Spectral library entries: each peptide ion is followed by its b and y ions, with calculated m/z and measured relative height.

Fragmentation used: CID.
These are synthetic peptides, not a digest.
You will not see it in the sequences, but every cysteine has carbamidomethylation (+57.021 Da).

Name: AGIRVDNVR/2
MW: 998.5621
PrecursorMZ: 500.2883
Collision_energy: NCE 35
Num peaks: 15
175.119 17 y1
242.150 1 b3
274.187 4 y2
363.698 2 b7 2+
379.717 3 y6 2+
388.230 95 y3
398.251 11 b4
413.233 2 b8 2+
436.259 4 y7 2+
464.770 3 y8 2+
503.257 2 y4
602.326 28 y5
612.346 100 b6
726.389 21 b7
825.458 25 b8

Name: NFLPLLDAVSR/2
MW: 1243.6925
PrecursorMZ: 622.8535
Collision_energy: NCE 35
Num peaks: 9
262.119 16 b2
375.203 55 b3
435.756 4 y8 2+
492.298 10 y9 2+
547.283 4 y5
660.367 2 y6
698.424 3 b6
870.504 100 y8
983.556 18 b9

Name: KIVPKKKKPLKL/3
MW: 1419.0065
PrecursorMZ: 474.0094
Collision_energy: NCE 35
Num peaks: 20
242.186 2 b2
260.197 3 y2
341.255 2 b3
347.752 3 b6 2+
363.765 3 y6 2+
411.800 4 b7 2+
427.813 18 y7 2+
491.860 2 y8 2+
524.374 9 b9 2+
540.387 44 y9 2+
566.402 5 b5
580.916 24 b10 2+
589.921 69 y10 2+
598.429 5 y5
644.963 16 b11 2+
646.463 100 y11 2+
694.497 1 b6
726.524 6 y6
822.592 1 b7
854.619 2 y7

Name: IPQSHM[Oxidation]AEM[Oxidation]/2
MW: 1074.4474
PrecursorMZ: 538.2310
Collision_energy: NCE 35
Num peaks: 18
166.053 7 y1
211.144 2 b2
295.096 3 y2
339.203 1 b3
366.133 3 y3
391.187 1 b7 2+
433.163 5 y7 2+
455.708 11 b8 2+
481.689 100 y8 2+
513.168 7 y4
563.294 4 b5
650.227 2 y5
710.329 5 b6
737.259 7 y6
781.366 10 b7
865.318 7 y7
910.409 22 b8
962.371 4 y8

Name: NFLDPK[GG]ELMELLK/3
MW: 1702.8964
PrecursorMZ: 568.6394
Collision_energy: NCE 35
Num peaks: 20
260.197 1 y2
262.119 14 b2
373.281 2 y3
373.728 4 y6 2+
375.203 7 b3
479.735 2 b7 2+
490.230 11 b4
502.324 5 y4
536.277 2 b8 2+
559.318 3 y8 2+
607.844 59 y9 2+
633.364 10 y5
665.358 17 y10 2+
666.319 13 b10 2+
721.900 100 y11 2+
722.861 91 b11 2+
746.448 7 y6
779.403 2 b12 2+
795.434 7 y12 2+
875.491 7 y7

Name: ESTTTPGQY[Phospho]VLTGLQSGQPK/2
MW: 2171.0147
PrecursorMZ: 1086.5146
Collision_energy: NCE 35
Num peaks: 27
429.246 2 y4
516.278 4 y5
644.336 10 y6
757.420 4 y7
778.379 2 y14 2+
802.358 1 b8
814.442 21 y8
826.906 100 y15 2+
877.430 23 y16 2+
915.489 19 y9
927.953 6 y17 2+
978.477 5 y18 2+
1021.993 6 y19 2+
1028.573 26 y10
1045.387 8 b9
1127.642 9 y11
1144.456 3 b10
1257.540 4 b11
1358.588 1 b12
1370.672 9 y12
1498.730 1 y13
1528.693 3 b14
1555.752 5 y14
1652.804 39 y15
1656.752 2 b15
1753.852 2 y16
1928.864 3 b18

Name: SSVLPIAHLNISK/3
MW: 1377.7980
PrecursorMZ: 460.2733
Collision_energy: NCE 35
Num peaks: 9
147.113 2 y1
175.071 6 b2
274.140 4 b3
387.224 4 b4
448.272 4 y8 2+
496.798 57 y9 2+
553.340 58 y10 2+
602.874 100 y11 2+
646.390 5 y12 2+

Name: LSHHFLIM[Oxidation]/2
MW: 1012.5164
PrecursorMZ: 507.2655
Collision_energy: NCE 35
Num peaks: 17
166.053 30 y1
201.123 2 b2
279.137 50 y2
338.182 3 b3
368.200 6 b6 2+
392.221 7 y3
407.207 21 y6 2+
424.742 28 b7 2+
450.723 14 y7 2+
475.241 39 b4
539.290 8 y4
622.310 17 b5
676.349 8 y5
735.394 80 b6
813.408 7 y6
848.478 100 b7
900.440 2 y7

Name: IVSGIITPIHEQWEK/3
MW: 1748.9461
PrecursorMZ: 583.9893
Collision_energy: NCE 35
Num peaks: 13
213.160 20 b2
300.192 3 b3
357.213 3 b4
428.701 1 y6 2+
470.297 11 b5
697.377 5 y11 2+
719.336 2 y5
725.888 10 y12 2+
769.404 100 y13 2+
818.938 10 y14 2+
856.395 3 y6
1066.532 4 y8
1167.579 1 y9

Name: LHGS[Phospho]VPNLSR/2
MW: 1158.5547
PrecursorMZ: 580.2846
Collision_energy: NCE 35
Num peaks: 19
175.119 2 y1
251.150 87 b2
262.151 10 y2
308.172 11 b3
375.235 5 y3
449.713 2 b8 2+
475.170 37 b4
489.278 13 y4
493.229 1 b9 2+
523.743 100 y9 2+
574.238 2 b5
586.331 97 y5
671.291 2 b6
685.399 22 y6
785.334 1 b7
852.398 8 y7
898.418 5 b8
909.419 57 y8
985.450 3 b9

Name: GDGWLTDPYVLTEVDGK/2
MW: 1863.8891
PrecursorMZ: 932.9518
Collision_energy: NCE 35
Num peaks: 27
319.161 3 y3
416.156 5 b4
418.230 4 y4
529.241 15 b5
547.272 5 y5
630.288 8 b6
648.320 16 y6
725.377 2 y13 2+
745.315 22 b7
761.404 29 y7
818.417 10 y14 2+
842.368 1 b8
846.928 2 y15 2+
860.472 9 y8
904.441 6 y16 2+
1005.431 5 b9
1023.536 4 y9
1104.500 15 b10
1120.589 100 y10
1217.584 11 b11
1235.615 54 y11
1318.631 6 b12
1336.663 69 y12
1447.674 4 b13
1449.747 31 y13
1546.742 5 b14
1661.769 5 b15